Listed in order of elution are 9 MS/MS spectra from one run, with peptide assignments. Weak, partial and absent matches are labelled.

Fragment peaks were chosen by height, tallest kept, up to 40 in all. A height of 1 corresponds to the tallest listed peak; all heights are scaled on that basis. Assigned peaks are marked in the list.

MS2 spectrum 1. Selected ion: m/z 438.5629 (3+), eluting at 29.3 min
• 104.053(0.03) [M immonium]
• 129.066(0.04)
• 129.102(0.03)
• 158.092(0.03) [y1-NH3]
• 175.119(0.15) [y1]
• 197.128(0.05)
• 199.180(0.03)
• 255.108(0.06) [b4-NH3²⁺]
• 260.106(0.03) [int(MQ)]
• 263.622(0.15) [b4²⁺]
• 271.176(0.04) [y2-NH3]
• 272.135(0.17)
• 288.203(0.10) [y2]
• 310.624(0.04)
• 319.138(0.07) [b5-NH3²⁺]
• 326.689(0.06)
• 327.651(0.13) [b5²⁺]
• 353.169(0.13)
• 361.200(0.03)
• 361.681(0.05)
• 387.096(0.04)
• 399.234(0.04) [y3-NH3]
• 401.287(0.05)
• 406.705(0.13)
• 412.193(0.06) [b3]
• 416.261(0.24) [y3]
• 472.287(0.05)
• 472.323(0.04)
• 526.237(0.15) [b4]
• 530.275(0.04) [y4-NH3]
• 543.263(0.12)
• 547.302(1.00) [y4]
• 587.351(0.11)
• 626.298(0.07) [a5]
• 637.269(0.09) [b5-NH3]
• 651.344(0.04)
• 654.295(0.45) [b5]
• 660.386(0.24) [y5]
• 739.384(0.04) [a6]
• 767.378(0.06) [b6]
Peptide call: [Delta:H(2)C(2)]-DRNNQIMQLR
Confidence: 60%
Close rivals: none of these (confidence 40%)

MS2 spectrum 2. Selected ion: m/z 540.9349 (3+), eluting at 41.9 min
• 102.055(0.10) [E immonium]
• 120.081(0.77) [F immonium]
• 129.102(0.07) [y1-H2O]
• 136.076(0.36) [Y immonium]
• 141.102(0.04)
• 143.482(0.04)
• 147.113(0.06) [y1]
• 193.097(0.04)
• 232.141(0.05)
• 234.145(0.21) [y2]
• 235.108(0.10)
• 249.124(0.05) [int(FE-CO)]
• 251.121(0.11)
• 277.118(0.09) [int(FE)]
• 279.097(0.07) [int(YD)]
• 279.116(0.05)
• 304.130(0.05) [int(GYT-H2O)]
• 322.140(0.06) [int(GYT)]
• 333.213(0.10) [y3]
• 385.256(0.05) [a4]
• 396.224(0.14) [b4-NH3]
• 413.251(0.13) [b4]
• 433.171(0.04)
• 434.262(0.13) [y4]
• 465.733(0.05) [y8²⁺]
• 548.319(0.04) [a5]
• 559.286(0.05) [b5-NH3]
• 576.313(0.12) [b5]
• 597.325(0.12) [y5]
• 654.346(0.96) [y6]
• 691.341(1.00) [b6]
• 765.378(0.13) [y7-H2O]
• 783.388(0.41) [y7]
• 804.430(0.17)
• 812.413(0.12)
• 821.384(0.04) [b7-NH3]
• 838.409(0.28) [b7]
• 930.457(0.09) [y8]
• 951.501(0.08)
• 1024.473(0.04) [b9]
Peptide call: [Carbamidomethyl]-KGGLYDFEGYTVSK
Confidence: 55%
Close rivals: K[Carbamidomethyl]GGLYDFEGYTVSK (confidence 15%); none of these (confidence 30%)
The fragments leave the site open.

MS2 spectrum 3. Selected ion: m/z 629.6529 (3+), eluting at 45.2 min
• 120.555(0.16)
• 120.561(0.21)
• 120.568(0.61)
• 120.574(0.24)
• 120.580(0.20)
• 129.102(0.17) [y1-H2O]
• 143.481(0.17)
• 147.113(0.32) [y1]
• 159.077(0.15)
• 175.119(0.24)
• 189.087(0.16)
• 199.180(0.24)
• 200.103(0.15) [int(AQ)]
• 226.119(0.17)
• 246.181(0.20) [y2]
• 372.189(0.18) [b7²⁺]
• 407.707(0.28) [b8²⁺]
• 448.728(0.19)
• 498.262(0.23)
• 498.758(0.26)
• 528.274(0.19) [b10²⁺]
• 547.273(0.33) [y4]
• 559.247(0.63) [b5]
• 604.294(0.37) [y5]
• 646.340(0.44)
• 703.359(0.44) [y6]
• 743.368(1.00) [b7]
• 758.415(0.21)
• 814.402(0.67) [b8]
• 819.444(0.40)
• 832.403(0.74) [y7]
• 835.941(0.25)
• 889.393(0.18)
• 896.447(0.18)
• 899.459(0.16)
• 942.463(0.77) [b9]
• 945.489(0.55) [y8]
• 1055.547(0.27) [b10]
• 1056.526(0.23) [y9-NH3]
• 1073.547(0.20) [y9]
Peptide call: RSEADALAQLEVGED[Carbamidomethyl]VK
Confidence: 35%
Close rivals: RSEADALAQLEVGE[Carbamidomethyl]DVK (confidence 35%); none of these (confidence 30%)
The fragments leave the site open.

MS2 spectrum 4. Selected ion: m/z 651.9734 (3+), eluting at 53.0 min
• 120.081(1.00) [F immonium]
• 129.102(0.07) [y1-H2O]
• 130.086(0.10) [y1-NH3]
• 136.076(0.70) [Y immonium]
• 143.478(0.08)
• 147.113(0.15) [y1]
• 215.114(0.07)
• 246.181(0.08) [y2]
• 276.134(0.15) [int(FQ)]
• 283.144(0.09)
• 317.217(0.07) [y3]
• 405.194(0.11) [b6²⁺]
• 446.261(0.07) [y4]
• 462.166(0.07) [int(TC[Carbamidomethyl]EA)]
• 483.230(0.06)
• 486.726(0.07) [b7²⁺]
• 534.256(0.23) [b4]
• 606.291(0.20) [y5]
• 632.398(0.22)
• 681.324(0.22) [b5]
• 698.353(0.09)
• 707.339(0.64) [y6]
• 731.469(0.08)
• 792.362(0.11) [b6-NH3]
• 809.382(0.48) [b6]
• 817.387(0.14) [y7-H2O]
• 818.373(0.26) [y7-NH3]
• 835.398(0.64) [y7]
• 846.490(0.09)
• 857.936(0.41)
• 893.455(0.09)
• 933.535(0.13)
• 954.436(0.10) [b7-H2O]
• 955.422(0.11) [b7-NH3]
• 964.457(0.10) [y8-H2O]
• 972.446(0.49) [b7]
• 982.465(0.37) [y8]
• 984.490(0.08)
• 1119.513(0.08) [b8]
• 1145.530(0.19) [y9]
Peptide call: [Acetyl]-KYEAFQYFQTC[Carbamidomethyl]EAVK
Confidence: 70%
Close rivals: none of these (confidence 30%)

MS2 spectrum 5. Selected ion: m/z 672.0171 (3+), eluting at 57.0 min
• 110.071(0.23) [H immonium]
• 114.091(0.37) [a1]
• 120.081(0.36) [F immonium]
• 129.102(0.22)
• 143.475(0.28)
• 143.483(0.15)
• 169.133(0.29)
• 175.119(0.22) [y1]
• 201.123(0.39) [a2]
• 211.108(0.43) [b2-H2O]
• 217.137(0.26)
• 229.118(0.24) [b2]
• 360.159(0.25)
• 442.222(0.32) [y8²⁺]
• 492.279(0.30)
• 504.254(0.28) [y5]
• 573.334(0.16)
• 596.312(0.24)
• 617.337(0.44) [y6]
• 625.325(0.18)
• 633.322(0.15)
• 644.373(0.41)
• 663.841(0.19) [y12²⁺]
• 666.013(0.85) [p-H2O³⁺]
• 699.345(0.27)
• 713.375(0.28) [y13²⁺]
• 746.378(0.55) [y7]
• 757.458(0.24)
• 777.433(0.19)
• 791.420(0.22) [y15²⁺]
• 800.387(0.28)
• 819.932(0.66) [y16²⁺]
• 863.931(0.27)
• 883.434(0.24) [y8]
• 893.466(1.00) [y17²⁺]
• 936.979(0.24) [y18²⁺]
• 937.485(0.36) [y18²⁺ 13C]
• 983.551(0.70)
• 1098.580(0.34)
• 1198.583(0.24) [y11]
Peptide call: [Acetyl]-VSFGGVVKDSLHELSGGQR
Confidence: 85%
Close rivals: none of these (confidence 15%)

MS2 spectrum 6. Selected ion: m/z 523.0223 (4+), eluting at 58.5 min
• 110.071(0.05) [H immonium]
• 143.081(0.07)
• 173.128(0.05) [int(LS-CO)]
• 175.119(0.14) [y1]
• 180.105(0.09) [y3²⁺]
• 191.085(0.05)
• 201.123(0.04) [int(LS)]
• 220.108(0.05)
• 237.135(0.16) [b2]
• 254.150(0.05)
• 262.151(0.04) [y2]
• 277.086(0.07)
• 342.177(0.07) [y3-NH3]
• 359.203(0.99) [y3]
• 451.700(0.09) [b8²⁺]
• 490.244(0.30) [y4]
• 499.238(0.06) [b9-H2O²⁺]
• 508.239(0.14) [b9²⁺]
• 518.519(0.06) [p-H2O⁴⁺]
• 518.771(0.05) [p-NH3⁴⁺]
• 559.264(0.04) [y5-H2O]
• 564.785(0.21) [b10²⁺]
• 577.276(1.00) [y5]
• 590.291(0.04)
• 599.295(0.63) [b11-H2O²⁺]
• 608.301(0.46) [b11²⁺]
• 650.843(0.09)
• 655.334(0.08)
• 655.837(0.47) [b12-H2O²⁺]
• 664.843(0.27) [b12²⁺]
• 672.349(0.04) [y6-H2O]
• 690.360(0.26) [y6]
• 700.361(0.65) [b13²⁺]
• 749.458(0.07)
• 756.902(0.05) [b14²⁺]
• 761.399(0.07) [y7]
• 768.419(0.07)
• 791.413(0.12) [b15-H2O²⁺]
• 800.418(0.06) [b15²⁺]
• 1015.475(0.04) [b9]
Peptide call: VHIN[Ammonia-loss]GC[Carbamidomethyl]HTLLSLALSMPSR
Confidence: 70%
Close rivals: none of these (confidence 30%)

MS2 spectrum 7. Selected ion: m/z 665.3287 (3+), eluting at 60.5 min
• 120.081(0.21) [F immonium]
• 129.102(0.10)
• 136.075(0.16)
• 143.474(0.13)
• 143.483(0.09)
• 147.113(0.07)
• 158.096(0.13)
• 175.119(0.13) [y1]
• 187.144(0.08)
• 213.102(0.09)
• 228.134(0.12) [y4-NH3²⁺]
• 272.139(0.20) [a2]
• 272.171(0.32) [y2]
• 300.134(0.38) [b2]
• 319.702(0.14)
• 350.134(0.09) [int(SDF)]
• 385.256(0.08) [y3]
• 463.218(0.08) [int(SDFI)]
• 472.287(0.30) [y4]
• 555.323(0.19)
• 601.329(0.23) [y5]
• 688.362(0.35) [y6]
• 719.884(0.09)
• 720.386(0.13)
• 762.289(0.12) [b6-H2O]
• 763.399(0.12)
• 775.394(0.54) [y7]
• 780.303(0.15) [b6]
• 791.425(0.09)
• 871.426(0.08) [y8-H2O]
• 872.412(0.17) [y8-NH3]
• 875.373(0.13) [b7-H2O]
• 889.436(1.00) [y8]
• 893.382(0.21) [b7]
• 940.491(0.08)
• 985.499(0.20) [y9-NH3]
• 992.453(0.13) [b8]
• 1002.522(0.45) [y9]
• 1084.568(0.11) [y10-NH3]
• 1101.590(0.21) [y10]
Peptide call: [Delta:H(2)C(2)]-SWMSDFIVLNSSESLPR
Confidence: 50%
Close rivals: none of these (confidence 50%)

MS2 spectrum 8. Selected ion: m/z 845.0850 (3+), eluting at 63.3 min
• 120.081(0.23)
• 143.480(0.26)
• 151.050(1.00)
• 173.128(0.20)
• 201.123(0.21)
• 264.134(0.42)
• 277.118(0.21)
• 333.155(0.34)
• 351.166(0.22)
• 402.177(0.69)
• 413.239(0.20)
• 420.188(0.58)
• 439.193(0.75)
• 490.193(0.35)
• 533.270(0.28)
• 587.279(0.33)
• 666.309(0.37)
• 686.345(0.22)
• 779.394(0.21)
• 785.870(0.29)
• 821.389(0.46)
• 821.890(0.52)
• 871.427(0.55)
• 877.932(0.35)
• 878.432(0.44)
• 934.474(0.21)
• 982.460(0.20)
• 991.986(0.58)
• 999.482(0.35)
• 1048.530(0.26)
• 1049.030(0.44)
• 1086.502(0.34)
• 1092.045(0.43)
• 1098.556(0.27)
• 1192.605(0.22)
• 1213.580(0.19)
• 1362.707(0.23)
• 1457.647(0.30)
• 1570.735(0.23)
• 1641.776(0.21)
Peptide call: no confident match

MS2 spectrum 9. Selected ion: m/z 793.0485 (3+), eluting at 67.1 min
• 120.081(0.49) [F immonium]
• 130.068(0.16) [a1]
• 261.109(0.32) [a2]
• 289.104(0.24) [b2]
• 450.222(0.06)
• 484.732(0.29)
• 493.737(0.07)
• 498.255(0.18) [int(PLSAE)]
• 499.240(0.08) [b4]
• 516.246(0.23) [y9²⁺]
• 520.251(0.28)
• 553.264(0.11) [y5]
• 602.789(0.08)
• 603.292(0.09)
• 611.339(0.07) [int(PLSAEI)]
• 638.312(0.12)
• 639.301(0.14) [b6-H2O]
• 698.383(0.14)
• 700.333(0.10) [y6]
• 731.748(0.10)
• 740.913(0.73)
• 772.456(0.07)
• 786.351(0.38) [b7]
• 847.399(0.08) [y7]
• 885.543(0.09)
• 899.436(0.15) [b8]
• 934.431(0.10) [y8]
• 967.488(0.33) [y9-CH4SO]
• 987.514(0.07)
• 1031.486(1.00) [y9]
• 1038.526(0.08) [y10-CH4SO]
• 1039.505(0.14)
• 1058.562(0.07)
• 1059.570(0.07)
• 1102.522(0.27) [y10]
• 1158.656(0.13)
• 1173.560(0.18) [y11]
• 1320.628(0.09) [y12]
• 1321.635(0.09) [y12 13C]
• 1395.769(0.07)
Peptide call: [Delta:H(2)C(2)]-MMPLSAEISAFAAPSFFSAM[Oxidation]TK
Confidence: 85%
Close rivals: none of these (confidence 15%)

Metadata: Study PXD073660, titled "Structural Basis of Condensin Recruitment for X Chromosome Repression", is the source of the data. Species of origin: Caenorhabditis elegans. Recorded for this sample: treatment: BS3 cross-linking; dose: 0.5 mM BS3; extract: in-gel trypsin digest of cross-linked bands. The digestion used trypsin. The experiment used Orbitrap Ascend as its mass spectrometer.